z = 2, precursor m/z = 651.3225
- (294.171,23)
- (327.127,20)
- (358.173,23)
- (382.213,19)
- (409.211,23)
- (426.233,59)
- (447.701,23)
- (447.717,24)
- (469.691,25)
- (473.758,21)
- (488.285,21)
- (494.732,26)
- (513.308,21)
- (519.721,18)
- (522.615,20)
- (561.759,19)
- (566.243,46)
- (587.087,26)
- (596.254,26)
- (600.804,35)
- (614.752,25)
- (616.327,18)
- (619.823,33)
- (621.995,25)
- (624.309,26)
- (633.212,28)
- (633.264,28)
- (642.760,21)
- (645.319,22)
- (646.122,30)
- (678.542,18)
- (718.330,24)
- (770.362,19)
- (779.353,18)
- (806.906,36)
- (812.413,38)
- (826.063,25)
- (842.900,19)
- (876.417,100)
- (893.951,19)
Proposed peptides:
- TPVQPATM(+15.99)PSEK 30%
Marked peaks:
| m/z | ion |
|---|---|
| 409.21 | b4-NH3 |
| 426.23 | b4 |
| 600.80 | y11++ |
| 779.35 | y7 |
| 812.41 | y8-CH4SO |
| 876.42 | y8 |

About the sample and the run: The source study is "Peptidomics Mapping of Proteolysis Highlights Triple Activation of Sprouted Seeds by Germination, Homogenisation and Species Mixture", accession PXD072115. Which instrument? timsTOF Pro.